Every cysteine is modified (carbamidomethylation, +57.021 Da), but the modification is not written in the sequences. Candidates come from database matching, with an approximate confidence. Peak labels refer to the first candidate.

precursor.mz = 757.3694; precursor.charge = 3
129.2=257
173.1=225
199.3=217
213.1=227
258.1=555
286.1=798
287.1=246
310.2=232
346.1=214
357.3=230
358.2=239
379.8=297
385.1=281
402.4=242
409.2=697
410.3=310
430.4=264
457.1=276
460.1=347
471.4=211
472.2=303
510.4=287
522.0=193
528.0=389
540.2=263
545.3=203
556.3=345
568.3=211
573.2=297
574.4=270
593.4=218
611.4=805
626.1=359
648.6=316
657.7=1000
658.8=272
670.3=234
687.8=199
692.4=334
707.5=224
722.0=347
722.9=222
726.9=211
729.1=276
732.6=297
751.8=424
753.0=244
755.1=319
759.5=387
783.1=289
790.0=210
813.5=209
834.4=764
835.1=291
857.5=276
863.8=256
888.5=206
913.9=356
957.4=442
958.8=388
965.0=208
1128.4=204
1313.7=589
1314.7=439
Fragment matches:
y(3) +PHR	409.2
y(4) +T	510.4
y(5) +T	611.4
y(6)^2 +F	379.8
y(7) +V	857.5
y(11)	1313.7
y(11)^2	657.7
y(15)^2	863.8
b(2) +N[Deamidated]G	173.1
b(3) +I	286.1
b(4) +V	385.1
b(5) +C	545.3
b(9)	957.4
b(10)^2 +P	528.0
b(13)^2 +TEE	707.5
y(5)-H2O	593.4
a(3)	258.1
y(11) M+1	1314.7
Assignment: N[Deamidated]GIVCNANIPTEEVFTTPHR [very strong]
Modified residues: deamidation on N1; Elemental formula: C97H152N28O33S; Explained intensity: 38%; Bonds covered: 11 of 19; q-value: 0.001; Order not shown by the fragments: N1-G2, N6-I9, T11-E13, P18-R20

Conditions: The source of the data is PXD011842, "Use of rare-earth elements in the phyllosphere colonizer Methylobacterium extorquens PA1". The specimen is from Methylorubrum extorquens PA1. Proteins were proteolysed with trypsin. The fragmentation method was HCD, and the measurements were made on Orbitrap Fusion. Fragment m/z values are accurate only to about 0.5.